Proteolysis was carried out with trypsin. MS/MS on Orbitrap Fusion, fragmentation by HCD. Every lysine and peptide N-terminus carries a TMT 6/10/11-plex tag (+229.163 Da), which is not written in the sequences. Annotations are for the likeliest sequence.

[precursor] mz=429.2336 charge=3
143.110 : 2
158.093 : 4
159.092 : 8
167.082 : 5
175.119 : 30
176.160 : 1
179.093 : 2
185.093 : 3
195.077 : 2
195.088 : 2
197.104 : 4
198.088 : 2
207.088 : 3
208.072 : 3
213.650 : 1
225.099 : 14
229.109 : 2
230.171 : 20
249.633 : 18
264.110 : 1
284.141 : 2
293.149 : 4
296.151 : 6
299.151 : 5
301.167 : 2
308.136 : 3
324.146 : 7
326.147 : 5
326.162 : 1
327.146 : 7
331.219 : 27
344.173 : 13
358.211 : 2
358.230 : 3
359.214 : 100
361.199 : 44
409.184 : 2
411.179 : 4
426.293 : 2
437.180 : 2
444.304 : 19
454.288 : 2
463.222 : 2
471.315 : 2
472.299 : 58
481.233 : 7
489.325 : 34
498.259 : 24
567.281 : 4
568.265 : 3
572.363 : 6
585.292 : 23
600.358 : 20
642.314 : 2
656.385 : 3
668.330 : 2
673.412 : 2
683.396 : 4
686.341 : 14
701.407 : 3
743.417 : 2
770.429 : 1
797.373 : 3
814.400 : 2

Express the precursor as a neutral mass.
Computed: 1284.679 Da. Method: (m/z − 1.00728) × 3.

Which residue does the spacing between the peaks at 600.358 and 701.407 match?
Observed difference: 101.049. Matching residue: threonine (T). Residue mass: 101.048.

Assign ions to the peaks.
158.093: y1-NH3+, 159.092: Imm-W, 175.119: y1+, 197.104: internal SH-CO, 207.088: internal SH-H2O, 225.099: internal SH, 230.171: tag ion, 249.633: y3++, 284.141: y4-H2O++, 293.149: y4++, 296.151: internal HW-CO, 308.136: internal TSH-H2O, 324.146: internal HW, 326.147: internal TSH, 331.219: a1+, 344.173: y2-NH3+, 359.214: b1+, 361.199: y2+, 411.179: internal SHW, 444.304: a2+, 454.288: b2-H2O+, 472.299: b2+, 481.233: y3-NH3+, 498.259: y3+, 567.281: y4-H2O+, 568.265: y4-NH3+, 572.363: a3+, 585.292: y4+, 600.358: b3+, 668.330: y5-H2O+, 673.412: a4+, 683.396: b4-H2O+, 686.341: y5+, 701.407: b4+, 770.429: b5-H2O+, 797.373: y6-NH3+, 814.400: y6+

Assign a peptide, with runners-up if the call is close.
ELQTSHWR
Match confidence: 99%

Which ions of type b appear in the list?
b1, b2, b3 and b4.

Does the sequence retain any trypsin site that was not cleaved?
No site was missed.

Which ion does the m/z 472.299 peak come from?
m/z 472.299 = b2+; the first 2 residues (EL), charge 1+.